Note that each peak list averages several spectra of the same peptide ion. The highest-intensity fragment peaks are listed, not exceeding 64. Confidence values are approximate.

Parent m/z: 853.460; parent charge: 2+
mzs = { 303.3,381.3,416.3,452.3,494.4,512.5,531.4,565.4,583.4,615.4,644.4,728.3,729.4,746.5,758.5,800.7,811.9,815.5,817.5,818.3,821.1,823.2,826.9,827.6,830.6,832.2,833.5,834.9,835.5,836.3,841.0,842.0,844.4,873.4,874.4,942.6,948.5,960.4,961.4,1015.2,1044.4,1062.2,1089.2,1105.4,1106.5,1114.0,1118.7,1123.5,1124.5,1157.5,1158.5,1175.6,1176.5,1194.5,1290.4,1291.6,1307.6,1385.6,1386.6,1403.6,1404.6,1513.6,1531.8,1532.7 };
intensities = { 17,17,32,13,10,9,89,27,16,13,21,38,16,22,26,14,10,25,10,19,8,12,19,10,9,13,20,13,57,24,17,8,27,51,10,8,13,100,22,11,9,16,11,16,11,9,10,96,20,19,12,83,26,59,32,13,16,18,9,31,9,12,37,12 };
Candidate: ALTILAYSDNLDLQR
Assignment confidence: confident
Lower-ranked matches: none in contention
Mods: none
Bond coverage: 11 of 14
Protein match: Vacuolar protein 8 (vac8, O43028)
Protein positions: 51-65
Species: Schizosaccharomyces pombe
Interpreted peaks: 303.3 (y2) | 381.3 (b4-H2O) | 416.3 (y3) | 494.4 (b5-H2O) | 512.5 (b5) | 531.4 (y4) | 565.4 (b6-H2O) | 583.4 (b6) | 644.4 (y5) | 728.3 (b7-H2O) | 729.4 (b7-H2O iso1) | 746.5 (b7) | 758.5 (y6) | 815.5 (b8-H2O) | 833.5 (b8) | 844.4 (parent-H2O^2+) | 873.4 (y7) | 874.4 (y7 iso1) | 948.5 (b9) | 960.4 (y8) | 961.4 (y8 iso1) | 1044.4 (b10-H2O) | 1123.5 (y9) | 1124.5 (y9 iso1) | 1157.5 (b11-H2O) | 1158.5 (b11-H2O iso1) | 1175.6 (b11) | 1176.5 (b11 iso1) | 1194.5 (y10) | 1290.4 (b12) | 1291.6 (b12 iso1) | 1307.6 (y11) | 1385.6 (b13-H2O) | 1386.6 (b13-H2O iso1) | 1403.6 (b13) | 1404.6 (b13 iso1) | 1531.8 (b14) | 1532.7 (b14 iso1)

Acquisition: Derived from Schizosaccharomyces pombe. Fragment ions were generated by CID. Expect fragment mass errors of up to 0.5 m/z.